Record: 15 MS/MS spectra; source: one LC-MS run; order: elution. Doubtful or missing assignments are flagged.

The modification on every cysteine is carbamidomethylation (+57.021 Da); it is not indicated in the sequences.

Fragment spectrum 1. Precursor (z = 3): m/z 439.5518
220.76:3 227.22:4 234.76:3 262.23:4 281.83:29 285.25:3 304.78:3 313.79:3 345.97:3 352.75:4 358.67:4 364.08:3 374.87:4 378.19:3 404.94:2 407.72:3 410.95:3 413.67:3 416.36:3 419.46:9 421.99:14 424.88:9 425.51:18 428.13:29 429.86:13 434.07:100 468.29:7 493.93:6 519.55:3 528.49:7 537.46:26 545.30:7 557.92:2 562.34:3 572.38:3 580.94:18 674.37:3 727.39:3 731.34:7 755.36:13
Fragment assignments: {"y2 +SR": 262.23, "y5 +GSR": 562.34, "y5²⁺": 281.83, "y7²⁺ +GE": 374.87, "y8²⁺ +T": 425.51, "y9²⁺ +H": 493.93, "y10²⁺ +S": 537.46, "b4": 468.29, "b6²⁺ +TG": 313.79, "b7 +E": 755.36, "b7²⁺": 378.19}
Peptide call: SRSHTGEGSRSR, firm
Share of listed intensity explained: 30%
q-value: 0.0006
Protein match: Protein NDRG1 isoform X1 (NDRG1, A0ABM5GCS0)

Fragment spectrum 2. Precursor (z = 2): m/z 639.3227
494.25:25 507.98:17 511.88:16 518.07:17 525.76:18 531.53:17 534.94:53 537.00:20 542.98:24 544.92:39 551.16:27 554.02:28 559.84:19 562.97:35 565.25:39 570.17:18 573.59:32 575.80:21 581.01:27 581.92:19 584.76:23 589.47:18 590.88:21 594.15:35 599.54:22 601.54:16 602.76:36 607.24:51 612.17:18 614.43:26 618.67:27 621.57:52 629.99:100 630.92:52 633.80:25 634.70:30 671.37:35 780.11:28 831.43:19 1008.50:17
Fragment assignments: {"y5": 607.24, "y9": 1008.50, "b6": 671.37, "precursor-H2O²⁺": 629.99}
Peptide call: IRGKTDGSCQR, tentative

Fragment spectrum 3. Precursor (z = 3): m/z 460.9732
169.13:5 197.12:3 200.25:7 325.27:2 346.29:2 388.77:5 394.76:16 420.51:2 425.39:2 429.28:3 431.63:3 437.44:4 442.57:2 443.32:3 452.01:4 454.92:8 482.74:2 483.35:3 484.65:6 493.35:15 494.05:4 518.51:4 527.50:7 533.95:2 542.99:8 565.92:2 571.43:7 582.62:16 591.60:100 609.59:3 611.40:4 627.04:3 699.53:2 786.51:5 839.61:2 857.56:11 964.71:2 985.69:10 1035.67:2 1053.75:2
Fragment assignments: {"y9": 1053.75, "y8-H2O": 964.71, "y9-H2O": 1035.67, "y9-H2O²⁺": 518.51, "b2-H2O": 197.12}
Peptide call: ITIAKLVPLTRR, tentative

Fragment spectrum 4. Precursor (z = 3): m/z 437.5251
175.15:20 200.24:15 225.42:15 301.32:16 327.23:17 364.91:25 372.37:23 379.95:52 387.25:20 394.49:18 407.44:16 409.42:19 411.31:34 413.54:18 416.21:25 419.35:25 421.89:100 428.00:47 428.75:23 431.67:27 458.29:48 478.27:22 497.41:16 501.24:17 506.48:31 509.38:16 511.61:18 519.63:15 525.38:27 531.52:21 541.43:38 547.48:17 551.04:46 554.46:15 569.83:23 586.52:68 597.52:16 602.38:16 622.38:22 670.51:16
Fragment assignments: {"y3 +EHS": 372.37, "y4 +E": 501.24, "y5 +T": 602.38, "b4": 478.27, "b6 +SG": 622.38, "precursor-H2O³⁺": 431.67}
Peptide call: SRSFSGSTEEHS, good
Share of listed intensity explained: 12%
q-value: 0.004
Protein match: Small glutamine-rich tetratricopeptide repeat-containing protein beta isoform X1 (SGTB, A0A6J0SSJ4)

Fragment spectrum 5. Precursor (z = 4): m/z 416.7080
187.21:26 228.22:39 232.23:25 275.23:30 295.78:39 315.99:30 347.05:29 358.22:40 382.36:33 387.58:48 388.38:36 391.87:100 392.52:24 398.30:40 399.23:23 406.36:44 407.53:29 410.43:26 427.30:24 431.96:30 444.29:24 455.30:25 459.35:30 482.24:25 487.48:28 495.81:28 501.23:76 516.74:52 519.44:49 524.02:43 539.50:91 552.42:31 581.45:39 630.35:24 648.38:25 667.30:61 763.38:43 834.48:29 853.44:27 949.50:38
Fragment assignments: {"y2 +KK": 275.23, "y3 +M": 406.36, "y4 +L": 519.44, "y5 +E": 648.38, "y6 +D": 763.38, "y7 +A": 834.48, "y8 +D": 949.50, "y9²⁺ +P": 524.02, "y13³⁺": 482.24, "b7²⁺": 358.22}
Peptide call: YGSRGPPDADELMKK, firm
Share of listed intensity explained: 24%
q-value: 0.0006
Protein match: Glucose-6-phosphate 1-dehydrogenase (G6PD, A0ABM5FQB2)

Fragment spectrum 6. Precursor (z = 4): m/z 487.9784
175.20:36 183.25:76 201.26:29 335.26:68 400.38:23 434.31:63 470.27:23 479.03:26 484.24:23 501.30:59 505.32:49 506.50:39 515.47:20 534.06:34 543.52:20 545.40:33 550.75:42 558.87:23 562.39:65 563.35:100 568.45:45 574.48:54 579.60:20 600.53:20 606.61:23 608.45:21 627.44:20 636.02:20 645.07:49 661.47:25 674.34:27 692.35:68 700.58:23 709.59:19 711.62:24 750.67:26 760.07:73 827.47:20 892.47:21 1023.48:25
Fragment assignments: {"y1 +R": 175.20, "y2 +C": 335.26, "y3 +V": 434.31, "y4 +E": 563.35, "y5 +E": 692.35, "y7 +SI": 892.47, "y8 +M": 1023.48, "y10²⁺ +HK": 645.07, "y11²⁺ +E": 709.59, "y12²⁺ +T": 760.07, "y13³⁺ +M": 550.75, "y14³⁺ +A": 574.48, "b6": 661.47, "y5-H2O": 674.34, "y10-H2O²⁺": 636.02, "y11-H2O²⁺": 700.58, "a2": 201.26}
Peptide call: EVAMTEHKMSIEEVCR, firm
Share of listed intensity explained: 50%
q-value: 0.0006
Protein match: Sodium/potassium-transporting ATPase subunit alpha (ATP1A3, A0ABM5ETC5)

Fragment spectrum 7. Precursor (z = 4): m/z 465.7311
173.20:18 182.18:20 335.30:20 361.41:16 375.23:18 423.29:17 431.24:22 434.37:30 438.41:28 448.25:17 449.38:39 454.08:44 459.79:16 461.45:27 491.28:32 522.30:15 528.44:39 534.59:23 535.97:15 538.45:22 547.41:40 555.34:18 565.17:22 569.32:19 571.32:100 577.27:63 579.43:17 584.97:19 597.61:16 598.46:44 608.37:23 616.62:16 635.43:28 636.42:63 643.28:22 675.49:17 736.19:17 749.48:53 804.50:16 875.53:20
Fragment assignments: {"y3 +STK": 335.30, "y4 +V": 434.37, "y5 +L": 547.41, "y6 +K": 675.49, "y7 +E": 804.50, "y8 +A": 875.53, "y8²⁺": 438.41, "y13²⁺": 736.19, "y13³⁺": 491.28, "y15³⁺ +EE": 577.27, "y10²⁺ or b14³⁺": 538.45, "precursor-H2O⁴⁺": 461.45}
Peptide call: MEEHEETVAEKLVSTK, firm
Share of listed intensity explained: 30%
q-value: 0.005
Protein match: Neurofilament medium polypeptide (NEFM, A0A6J0SBA8)

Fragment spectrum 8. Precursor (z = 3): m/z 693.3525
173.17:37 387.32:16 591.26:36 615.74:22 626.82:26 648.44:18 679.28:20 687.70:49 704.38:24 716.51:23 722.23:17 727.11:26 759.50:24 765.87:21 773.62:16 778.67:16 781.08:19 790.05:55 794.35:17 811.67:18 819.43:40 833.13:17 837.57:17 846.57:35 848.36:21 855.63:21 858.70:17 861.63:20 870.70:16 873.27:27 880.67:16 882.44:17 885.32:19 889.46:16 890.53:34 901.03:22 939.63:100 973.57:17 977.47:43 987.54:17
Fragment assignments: {"y5": 591.26, "y6 +L": 704.38, "y7 +D": 819.43, "y8 +A": 890.53, "y9 +S": 977.47, "y14²⁺": 790.05, "y15²⁺ +L": 846.57, "y16²⁺ +A": 882.44, "y17²⁺ +D": 939.63, "y17³⁺": 626.82, "b4": 387.32, "b9": 973.57, "y14-H2O²⁺": 781.08, "y15-H2O²⁺": 837.57, "a2": 173.17}
Peptide call: SIDALKSEEKSADLSTMPR, firm
Share of listed intensity explained: 50%
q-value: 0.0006
Protein match: Centrosomal protein of 170 kDa isoform X1 (CEP170, A0A6J0TAS5)

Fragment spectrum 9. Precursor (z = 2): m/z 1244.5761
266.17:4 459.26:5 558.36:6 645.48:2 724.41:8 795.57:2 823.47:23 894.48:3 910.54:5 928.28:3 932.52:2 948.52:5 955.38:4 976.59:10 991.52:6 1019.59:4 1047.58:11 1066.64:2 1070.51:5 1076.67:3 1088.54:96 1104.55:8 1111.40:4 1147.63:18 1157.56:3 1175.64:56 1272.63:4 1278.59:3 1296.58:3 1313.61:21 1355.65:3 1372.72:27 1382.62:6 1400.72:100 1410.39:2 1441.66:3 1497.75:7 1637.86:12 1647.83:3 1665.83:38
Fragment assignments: {"y2 +SC": 266.17, "y7": 823.47, "y8 +A": 894.48, "y9 +P": 991.52, "y10 +P": 1088.54, "y12 +PQ": 1313.61, "y14 +GA": 1441.66, "b9": 976.59, "b10 +A": 1047.58, "b11 +G": 1104.55, "b12 +A": 1175.64, "b13 +P": 1272.63, "b14 +Q": 1400.72, "b15 +P": 1497.75, "b17 +PA": 1665.83, "b19²⁺ +PT": 932.52, "y10-H2O": 1070.51, "y12-NH3": 1296.58, "b12-H2O": 1157.56, "b14-H2O": 1382.62, "b17-H2O": 1647.83, "a6": 645.48, "a9": 948.52, "a10": 1019.59, "a11": 1076.67, "a12": 1147.63, "a14": 1372.72, "a17": 1637.86}
Peptide call: SRTLSQSSEAGAPQPPAPTMEVSC, good
Share of listed intensity explained: 91%
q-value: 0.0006
Protein match: Protein NDRG2 (NDRG2, A0A6J0UQN3)

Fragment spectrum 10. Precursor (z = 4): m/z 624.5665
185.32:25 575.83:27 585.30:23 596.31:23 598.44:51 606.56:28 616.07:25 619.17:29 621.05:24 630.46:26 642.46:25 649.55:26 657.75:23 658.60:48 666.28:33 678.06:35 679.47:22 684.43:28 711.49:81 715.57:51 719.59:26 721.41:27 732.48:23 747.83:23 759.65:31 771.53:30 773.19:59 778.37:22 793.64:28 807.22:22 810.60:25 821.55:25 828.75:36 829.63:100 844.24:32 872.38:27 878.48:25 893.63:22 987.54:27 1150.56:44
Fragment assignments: {"y5": 585.30, "y6 +G": 642.46, "y7 +E": 771.53, "y8 +T": 872.38, "y9 +D": 987.54, "y10 +Y": 1150.56, "y10²⁺": 575.83, "b5": 598.44, "b7 +LV": 810.60, "b6 or y13²⁺": 711.49}
Peptide call: SREPQLVTYTGIYDTEGVTHTK, good
Share of listed intensity explained: 27%
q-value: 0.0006
Protein match: CB1 cannabinoid receptor-interacting protein 1 (CNRIP1, A0A6J0VJ13)

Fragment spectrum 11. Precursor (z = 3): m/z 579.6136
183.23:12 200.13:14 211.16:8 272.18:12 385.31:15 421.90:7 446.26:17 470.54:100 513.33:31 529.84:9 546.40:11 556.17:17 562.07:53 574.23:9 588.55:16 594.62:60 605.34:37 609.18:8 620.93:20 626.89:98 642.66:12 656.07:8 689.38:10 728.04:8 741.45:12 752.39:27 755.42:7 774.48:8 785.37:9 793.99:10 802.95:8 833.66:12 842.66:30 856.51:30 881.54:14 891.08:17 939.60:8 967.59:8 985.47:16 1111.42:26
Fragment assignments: {"y2 +PR": 272.18, "y3 +L": 385.31, "y4 +Q": 513.33, "y6 +DL": 741.45, "y7 +D": 856.51, "y8 +E": 985.47, "b5": 605.34, "b6 +F": 752.39, "b7 +E": 881.54, "b9 +DD": 1111.42, "b9²⁺": 556.17}
Peptide call: M[+15.9949]RETAFEDDLQLPR, firm
Share of listed intensity explained: 28%
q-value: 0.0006
Protein match: G-protein coupled receptor family C group 5 member B isoform X1 (GPRC5B, A0ABM5EZ47)

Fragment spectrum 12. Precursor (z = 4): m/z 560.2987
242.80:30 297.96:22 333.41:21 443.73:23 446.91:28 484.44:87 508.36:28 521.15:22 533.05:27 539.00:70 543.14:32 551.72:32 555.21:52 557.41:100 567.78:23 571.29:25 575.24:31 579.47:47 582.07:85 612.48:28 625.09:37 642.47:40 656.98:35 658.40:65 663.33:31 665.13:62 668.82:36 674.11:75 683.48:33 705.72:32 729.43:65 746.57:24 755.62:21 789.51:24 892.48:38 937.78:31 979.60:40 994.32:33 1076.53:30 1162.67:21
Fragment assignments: {"y4": 484.44, "y4²⁺": 242.80, "y5 +S": 571.29, "y6 +S": 658.40, "y7 +A": 729.43, "y8 +Y": 892.48, "y8²⁺": 446.91, "y9 +S": 979.60, "y10 +P": 1076.53, "y10²⁺": 539.00, "y11²⁺ +F": 612.48, "y14³⁺ +PFE": 533.05, "b5": 642.47, "b8²⁺ +PFE": 508.36, "b9 +F": 1162.67, "b9²⁺": 582.07, "b11²⁺ +PS": 674.11, "b12²⁺ +Y": 755.62, "b12-H2O²⁺": 746.57, "b7²⁺ or b11-H2O³⁺": 443.73}
Peptide call: LRKLMPFEFPSYASSHLSK, firm
Share of listed intensity explained: 54%
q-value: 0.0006
Protein match: Peripheral myelin protein 22 (PMP22, A0A6J0UD61)

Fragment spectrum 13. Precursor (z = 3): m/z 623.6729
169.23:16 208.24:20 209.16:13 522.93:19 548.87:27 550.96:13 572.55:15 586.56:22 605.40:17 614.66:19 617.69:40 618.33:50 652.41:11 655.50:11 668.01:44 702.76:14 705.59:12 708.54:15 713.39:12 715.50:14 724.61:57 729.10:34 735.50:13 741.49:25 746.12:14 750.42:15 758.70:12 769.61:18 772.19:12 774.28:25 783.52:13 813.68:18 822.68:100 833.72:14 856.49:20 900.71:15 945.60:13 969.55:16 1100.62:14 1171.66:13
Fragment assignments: {"y6": 741.49, "y7 +D": 856.49, "y8 +L": 969.55, "y9 +M": 1100.62, "y9²⁺": 550.96, "y10 +A": 1171.66, "y10²⁺": 586.56, "y11²⁺ +Y": 668.01, "y12²⁺ +L": 724.61, "y13²⁺ +V": 774.28, "y14²⁺ +P": 822.68, "y14³⁺": 548.87, "b7": 769.61, "y12-H2O²⁺": 715.50, "y14-H2O²⁺": 813.68, "b2-H2O": 208.24, "b13-H2O²⁺": 746.12, "precursor-H2O³⁺": 617.69}
Peptide call: QPPVLYAMLDHSRLTK, firm
Share of listed intensity explained: 58%
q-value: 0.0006
Protein match: Myelin protein P0 (MPZ, A0A6J0U461)

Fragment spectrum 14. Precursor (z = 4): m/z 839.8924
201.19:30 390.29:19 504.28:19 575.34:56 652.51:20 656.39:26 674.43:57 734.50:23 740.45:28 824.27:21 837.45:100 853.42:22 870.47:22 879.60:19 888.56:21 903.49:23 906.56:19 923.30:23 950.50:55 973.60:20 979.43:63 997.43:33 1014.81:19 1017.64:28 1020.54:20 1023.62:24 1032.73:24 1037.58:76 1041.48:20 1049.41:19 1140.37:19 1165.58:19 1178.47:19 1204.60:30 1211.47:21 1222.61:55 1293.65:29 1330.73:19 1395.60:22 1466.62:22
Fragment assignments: {"y3 +HAY": 390.29, "y4 +N": 504.28, "y5 +A": 575.34, "y6 +V": 674.43, "y7 +Y": 837.45, "y8 +L": 950.50, "y9 +S": 1037.58, "y10 +Q": 1165.58, "y11 +G": 1222.61, "y12 +A": 1293.65, "b2 +AE": 201.19, "b8": 740.45, "b9 +L": 853.42, "b13": 1330.73, "b17²⁺": 824.27, "b18²⁺ +E": 888.56, "b20²⁺ +CG": 997.43, "b21²⁺ +A": 1032.73, "y6-H2O": 656.39, "b18-H2O²⁺": 879.60, "b21-H2O²⁺": 1023.62, "y9-NH3 or b11-H2O": 1020.54}
Peptide call: AEINGLAALGKYEGSGDECGAAGQSLYVANHAY, firm
Share of listed intensity explained: 64%
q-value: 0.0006
Protein match: Fructose-bisphosphate aldolase (ALDOC, A0ABM5ENT0)

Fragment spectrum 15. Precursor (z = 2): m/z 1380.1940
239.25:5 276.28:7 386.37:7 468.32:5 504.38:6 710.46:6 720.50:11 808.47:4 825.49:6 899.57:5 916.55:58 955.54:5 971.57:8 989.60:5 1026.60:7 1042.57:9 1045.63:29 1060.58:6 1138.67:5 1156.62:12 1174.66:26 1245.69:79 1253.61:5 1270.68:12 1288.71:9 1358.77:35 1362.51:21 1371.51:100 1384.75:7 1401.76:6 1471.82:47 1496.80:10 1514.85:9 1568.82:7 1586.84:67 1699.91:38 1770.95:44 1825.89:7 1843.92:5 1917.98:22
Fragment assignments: {"y2 +TR": 276.28, "y4 +VE": 504.38, "y6 +SE": 720.50, "y8 +PV": 916.55, "y9 +E": 1045.63, "y10 +E": 1174.66, "y11 +A": 1245.69, "y12 +I": 1358.77, "y13 +L": 1471.82, "y14 +D": 1586.84, "y15 +I": 1699.91, "y16 +A": 1770.95, "y17 +F": 1917.98, "b3 +QKE": 386.37, "b8": 989.60, "b9 +A": 1060.58, "b11 +ID": 1288.71, "b12 +L": 1401.76, "b13 +I": 1514.85, "b16 +AEE": 1843.92, "y8-NH3": 899.57, "b2-H2O": 239.25, "b4-NH3": 468.32, "b6-H2O": 710.46, "b7-NH3": 825.49, "b8-H2O": 971.57, "b9-H2O": 1042.57, "b11-H2O": 1270.68, "b12-NH3": 1384.75, "b13-H2O": 1496.80, "b16-H2O": 1825.89, "b10-NH3 or y10-H2O": 1156.62, "precursor-H2O²⁺": 1371.51}
Peptide call: QKEVNENFAIDLIAEEPVSEVETR, firm
Share of listed intensity explained: 93%
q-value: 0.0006
Protein match: NADH dehydrogenase [ubiquinone] iron-sulfur protein 6, mitochondrial (NDUFS6, A0A6J0TWA4)

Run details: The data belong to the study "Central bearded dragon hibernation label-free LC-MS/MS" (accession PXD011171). The sample is from Pogona vitticeps. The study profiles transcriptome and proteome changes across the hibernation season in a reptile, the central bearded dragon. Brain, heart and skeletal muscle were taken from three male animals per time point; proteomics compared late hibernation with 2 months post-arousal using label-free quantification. Tissue homogenized in RIPA buffer with protease inhibitors, trypsin digestion, nanoLC C18 60 min gradient, Orbitrap Fusion Lumos positive DDA, HCD with ion-trap MS2, label-free quantification, Mascot search. The digestion used trypsin. The measurements were made on Orbitrap Fusion Lumos. Fragments were measured at unit resolution, so match them within 0.5 m/z.